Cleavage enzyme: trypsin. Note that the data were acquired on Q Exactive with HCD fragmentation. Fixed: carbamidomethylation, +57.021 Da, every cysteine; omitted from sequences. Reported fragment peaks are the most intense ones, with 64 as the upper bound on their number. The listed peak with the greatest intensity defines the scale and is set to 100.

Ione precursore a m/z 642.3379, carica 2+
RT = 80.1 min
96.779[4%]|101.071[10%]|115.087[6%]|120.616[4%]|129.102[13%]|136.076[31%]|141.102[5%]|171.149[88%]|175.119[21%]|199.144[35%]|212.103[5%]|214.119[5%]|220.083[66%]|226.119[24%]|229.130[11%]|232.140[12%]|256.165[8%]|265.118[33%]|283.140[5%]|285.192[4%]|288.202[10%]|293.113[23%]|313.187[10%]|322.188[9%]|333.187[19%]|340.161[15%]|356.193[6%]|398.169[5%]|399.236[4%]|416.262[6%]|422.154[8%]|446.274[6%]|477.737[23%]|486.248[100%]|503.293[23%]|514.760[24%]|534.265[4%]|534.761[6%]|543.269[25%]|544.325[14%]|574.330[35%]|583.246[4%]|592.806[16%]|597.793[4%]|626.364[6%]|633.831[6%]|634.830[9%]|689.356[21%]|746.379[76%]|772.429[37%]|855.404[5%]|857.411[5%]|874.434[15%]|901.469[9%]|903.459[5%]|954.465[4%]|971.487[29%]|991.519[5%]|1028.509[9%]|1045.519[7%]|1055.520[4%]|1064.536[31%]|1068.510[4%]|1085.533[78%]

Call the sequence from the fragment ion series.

The precursor ion at m/z 642.3379 carries charge 2+, so its neutral mass is 1282.661 Da.

y series, C-terminal residue first, counted from water plus a proton (19.018):
y1 175.119: +156.101 = R
y2 232.140: +57.021 = G
y3 333.187: +101.047 = T
y4 446.274: +113.087 = L/I
y5 503.293: +57.019 = G
y6 574.330: +71.037 = A
y7 689.356: +115.026 = D
y8 746.379: +57.023 = G
y9 874.434: +128.055 = Q
y10 971.487: +97.053 = P
y11 1028.509: +57.022 = G
y12 1085.533: +57.024 = G
From the last y ion to the whole peptide (MH+): 198.14 = a mass that would fit V + V

b ladder, read from the N-terminal end, beginning with a proton (1.007):
b2 199.144: +198.137 = a mass that would fit V + V
b3 256.165: +57.021 = G
b4 313.187: +57.022 = G

Putting the steps together: [gap 198.137]GGPQGDAGLTGR. This is not a full sequence. Each L may be isoleucine.

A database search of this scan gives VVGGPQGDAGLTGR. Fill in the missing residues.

VV weighs 198.137, for the gap of 198.137.
Total: 1282.663 Da calculated, 1282.661 Da from the precursor.

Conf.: 99%
Labelled peaks:
Q immonium	101.071
a2	171.149
y1	175.119
b2	199.144
internal GGP	212.103
internal VGG	214.119
internal PQ	226.119
y2	232.140
b3	256.165
internal GPQ	283.140
a4	285.192
b4	313.187
y3	333.187
internal GGPQ	340.161
internal PQGD	398.169
y4	446.274
y10-NH3^2	477.737
y10^2	486.248
y5	503.293
y11^2	514.760
y12-H2O^2	534.265
y12-NH3^2	534.761
y12^2	543.269
y6	574.330
y13^2	592.806
precursor-NH3^2	633.831
y7	689.356
y8	746.379
y9-NH3	857.411
y9	874.434
y10-NH3	954.465
y10	971.487
y11	1028.509
y12-NH3	1068.510
y12	1085.533